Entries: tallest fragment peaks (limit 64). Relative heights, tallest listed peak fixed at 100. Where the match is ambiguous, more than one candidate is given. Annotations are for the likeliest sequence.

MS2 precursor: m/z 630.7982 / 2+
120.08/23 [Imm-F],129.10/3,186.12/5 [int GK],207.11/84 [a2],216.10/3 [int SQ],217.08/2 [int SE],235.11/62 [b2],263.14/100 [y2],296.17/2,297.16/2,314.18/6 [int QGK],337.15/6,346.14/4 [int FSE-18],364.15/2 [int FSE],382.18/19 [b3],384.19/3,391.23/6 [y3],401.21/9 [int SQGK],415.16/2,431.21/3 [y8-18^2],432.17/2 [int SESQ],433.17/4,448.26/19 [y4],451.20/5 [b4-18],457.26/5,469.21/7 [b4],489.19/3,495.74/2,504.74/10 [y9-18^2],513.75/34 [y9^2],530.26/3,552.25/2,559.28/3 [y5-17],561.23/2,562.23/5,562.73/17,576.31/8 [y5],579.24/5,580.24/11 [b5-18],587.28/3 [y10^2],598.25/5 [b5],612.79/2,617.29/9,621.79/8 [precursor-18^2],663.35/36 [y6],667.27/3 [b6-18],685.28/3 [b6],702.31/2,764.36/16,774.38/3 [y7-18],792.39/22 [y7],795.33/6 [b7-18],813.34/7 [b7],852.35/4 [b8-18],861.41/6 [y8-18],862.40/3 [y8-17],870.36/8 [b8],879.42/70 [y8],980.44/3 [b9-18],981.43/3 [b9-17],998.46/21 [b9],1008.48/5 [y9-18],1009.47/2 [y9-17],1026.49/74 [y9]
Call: SFFSESQGKPF
P(correct): 99%
Mods: none; Elemental formula: C59H81N13O18; Precursor mass error: -0.3 ppm; Backbone bonds with an ion: 9 of 10; Observed mass: 1259.582 Da; Order not fixed by the main ion series: P10-F11

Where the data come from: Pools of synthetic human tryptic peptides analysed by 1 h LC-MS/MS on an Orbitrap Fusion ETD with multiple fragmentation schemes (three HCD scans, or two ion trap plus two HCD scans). Conditions of this sample: run type: standard. Fragmentation | HCD. Source: synthetic peptides.